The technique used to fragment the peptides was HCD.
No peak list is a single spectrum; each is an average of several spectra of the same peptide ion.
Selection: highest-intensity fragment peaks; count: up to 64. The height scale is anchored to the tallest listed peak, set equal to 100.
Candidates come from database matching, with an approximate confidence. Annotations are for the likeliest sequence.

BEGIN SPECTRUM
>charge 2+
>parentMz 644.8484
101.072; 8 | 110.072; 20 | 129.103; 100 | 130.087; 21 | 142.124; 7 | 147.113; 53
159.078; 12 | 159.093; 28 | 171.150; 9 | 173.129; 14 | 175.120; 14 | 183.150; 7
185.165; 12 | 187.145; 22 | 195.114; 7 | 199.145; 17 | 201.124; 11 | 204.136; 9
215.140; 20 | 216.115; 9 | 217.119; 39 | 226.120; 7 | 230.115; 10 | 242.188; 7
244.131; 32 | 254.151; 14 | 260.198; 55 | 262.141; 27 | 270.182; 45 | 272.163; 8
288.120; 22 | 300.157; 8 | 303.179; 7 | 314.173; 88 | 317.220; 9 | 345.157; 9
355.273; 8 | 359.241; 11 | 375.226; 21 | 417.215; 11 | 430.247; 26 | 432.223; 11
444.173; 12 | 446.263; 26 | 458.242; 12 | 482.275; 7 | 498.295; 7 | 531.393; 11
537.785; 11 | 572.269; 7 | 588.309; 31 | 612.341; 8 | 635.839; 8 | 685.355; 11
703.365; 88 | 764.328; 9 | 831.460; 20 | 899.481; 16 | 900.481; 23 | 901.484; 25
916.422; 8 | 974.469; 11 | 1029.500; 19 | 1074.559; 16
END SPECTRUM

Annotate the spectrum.
mz,ion
147.11,y1
260.20,y2
375.23,y3
703.37,y7
831.46,y8
1074.56,y10
537.79,y10++
588.31,y11++
215.14,b2
272.16,b3
458.24,b4
1029.50,b10
129.10,y1-H2O
130.09,y1-NH3
242.19,y2-H2O
685.36,y7-H2O
254.15,b3-H2O
187.15,a2
430.25,a4
345.16,internal TGW
444.17,internal PSSGD
159.09,imm. W

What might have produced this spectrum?
- ITGWKPSSGDLK: 99%

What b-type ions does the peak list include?
b2, b3, b4 and b10.

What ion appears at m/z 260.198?
What appears at m/z 260.198 is y2, namely the last 2 residues (LK), charge 1+.

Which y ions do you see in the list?
y1, y2, y3, y7, y8, y10 and y11.